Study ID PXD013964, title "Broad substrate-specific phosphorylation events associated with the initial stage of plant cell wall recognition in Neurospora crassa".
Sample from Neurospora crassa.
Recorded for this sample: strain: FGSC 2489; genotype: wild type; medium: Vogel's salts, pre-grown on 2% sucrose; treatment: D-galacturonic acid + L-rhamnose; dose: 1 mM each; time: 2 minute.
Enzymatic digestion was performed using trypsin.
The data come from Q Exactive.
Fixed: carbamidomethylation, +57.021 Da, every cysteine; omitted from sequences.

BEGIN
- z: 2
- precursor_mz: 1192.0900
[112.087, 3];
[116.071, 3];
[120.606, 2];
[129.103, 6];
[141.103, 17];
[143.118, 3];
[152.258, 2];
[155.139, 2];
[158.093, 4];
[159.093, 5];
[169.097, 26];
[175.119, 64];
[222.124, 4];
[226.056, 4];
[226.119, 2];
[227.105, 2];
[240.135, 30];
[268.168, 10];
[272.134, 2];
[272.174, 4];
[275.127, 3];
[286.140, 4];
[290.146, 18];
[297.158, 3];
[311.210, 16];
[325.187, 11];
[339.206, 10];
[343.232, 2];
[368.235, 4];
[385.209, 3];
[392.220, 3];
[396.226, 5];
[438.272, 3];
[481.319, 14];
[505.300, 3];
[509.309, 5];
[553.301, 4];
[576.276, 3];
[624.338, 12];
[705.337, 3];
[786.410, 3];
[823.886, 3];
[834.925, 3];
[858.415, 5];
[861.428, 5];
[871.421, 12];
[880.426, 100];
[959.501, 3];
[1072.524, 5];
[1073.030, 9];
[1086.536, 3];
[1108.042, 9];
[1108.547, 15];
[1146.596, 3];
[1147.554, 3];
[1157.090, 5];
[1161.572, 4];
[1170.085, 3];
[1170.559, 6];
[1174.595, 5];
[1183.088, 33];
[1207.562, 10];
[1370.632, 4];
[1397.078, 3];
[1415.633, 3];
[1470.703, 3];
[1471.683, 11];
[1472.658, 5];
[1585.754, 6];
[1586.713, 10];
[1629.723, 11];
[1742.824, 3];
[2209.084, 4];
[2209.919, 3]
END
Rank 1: APAVGIDLGTTYSCVGVFREDR [90%]
Chemical formula: C103H163N29O34S | Theoretical neutral mass: 2382.1638 Da | Error: +0.7 ppm | Share of listed intensity explained: 78% | Bond coverage: 9 of 21 | Source protein: Heat shock 70 kDa protein (hsps-1, Q01233) | Organism: Neurospora crassa | Residues whose order the peaks leave open: A1-P2, G9-E20
Assignments:
112.087  imm. R-17
141.103  a2
158.093  y1-17
169.097  b2
175.119  y1
222.124  b3-18
240.135  b3
268.168  int PAV
272.134  y2-18
286.140  int GID
290.146  y2
311.210  a4
325.187  int PAVG
339.206  b4
385.209  int VGID
396.226  b5
438.272  int PAVGI
509.309  b6
553.301  int PAVGID
624.338  b7
705.337  y5-17
823.886  y14^2+
861.428  y7-17
871.421  y15-18^2+
880.426  y15^2+
959.501  y8-18
1072.524  y19^2+
1073.030  y19^2+ iso1
1108.042  y20^2+
1108.547  y20^2+ iso1
1147.554  y21-18^2+
1183.088  p-18^2+
1207.562  y10-17
1370.632  y11-17
1470.703  y12-18
1471.683  y12-17
1629.723  y14-17
1742.824  y15-17
2209.084  b21